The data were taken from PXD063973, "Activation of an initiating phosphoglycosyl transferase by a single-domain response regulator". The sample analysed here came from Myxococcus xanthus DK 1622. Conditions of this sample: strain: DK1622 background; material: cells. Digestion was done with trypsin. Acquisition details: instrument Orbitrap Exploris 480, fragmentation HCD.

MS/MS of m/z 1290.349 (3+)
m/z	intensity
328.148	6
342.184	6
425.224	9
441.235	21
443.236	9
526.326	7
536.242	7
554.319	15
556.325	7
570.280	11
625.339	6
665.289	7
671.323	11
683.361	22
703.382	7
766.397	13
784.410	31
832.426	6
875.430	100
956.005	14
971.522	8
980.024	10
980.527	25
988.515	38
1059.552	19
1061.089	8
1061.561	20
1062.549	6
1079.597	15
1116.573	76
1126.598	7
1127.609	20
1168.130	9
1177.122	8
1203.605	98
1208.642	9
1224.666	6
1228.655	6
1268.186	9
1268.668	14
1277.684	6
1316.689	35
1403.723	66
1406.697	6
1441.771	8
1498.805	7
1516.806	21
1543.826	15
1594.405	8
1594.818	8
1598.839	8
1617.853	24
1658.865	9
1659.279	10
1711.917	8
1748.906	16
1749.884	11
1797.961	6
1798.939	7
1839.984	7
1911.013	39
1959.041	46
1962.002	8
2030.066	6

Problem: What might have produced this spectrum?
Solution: LPTEIETPVVEKFDIGAAPIMTLSLSGALPIEEMTR
Assignment confidence: 99%

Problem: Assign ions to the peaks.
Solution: int(PTE) = 328.148; int(PIM) = 342.184; b4 = 441.235; int(PIMT) = 443.236; a5 = 526.326; b5 = 554.319; int(PTEIE) = 570.280; y5 = 665.289; int(PTEIET) = 671.323; b6 = 683.361; b7-H2O = 766.397; b7 = 784.410; y7 = 875.430; b18 2+ = 956.005; y18 2+ = 980.024; b9 = 980.527; y8 = 988.515; y9 = 1059.552; b20 2+ = 1061.089; b10 = 1079.597; y10 = 1116.573; b21 2+ = 1126.598; b22 2+ = 1177.122; y11 = 1203.605; b11 = 1208.642; b23-H2O 2+ = 1224.666; b24-H2O 2+ = 1268.186; b24-NH3 2+ = 1268.668; y12 = 1316.689; y13 = 1403.723; y14-H2O = 1498.805; y14 = 1516.806; b14 = 1598.839; y15 = 1617.853; b15 = 1711.917; y16 = 1748.906; b17 = 1839.984; b18 = 1911.013; y18 = 1959.041; y19 = 2030.066